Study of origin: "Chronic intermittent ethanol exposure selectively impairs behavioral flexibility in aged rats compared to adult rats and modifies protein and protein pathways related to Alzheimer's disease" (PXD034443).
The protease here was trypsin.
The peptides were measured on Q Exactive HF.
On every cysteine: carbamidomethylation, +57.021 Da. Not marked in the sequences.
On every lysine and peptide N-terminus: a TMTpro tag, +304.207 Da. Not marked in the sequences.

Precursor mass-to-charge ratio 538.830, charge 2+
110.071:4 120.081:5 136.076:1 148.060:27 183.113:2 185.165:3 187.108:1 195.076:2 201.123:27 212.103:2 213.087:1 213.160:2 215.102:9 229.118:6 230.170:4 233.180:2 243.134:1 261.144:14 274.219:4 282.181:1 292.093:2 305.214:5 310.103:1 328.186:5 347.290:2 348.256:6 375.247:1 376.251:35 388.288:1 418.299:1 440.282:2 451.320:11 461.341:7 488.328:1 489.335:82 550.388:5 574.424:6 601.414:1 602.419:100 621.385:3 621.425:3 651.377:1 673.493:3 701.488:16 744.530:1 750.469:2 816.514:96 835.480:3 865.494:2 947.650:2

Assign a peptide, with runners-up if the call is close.
AILVDLE - very high

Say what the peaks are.
- 148.060: y1
- 261.144: y2
- 376.251: b1
- 489.335: b2
- 602.419: b3
- 701.488: b4
- 816.514: b5
- 243.134: y2-H2O
- 348.256: a1
- 461.341: a2
- 574.424: a3
- 673.493: a4
- 185.165: int. LV-CO
- 187.108: int. VD-CO
- 201.123: int. DL-CO
- 213.160: int. LV
- 215.102: int. VD
- 229.118: int. DL
- 328.186: int. LVD
- 305.214: intact tag

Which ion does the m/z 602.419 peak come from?
Ion b3 is the peak at m/z 602.419: the first 3 residues (AIL), charge 1+.

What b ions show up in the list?
b1, b2, b3, b4 and b5.

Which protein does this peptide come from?
Tubulin beta-3 chain (Tubb3, Q4QRB4), residues 63 to 69 (not unique: other genes encoding it, 5).

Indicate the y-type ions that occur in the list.
y1 and y2.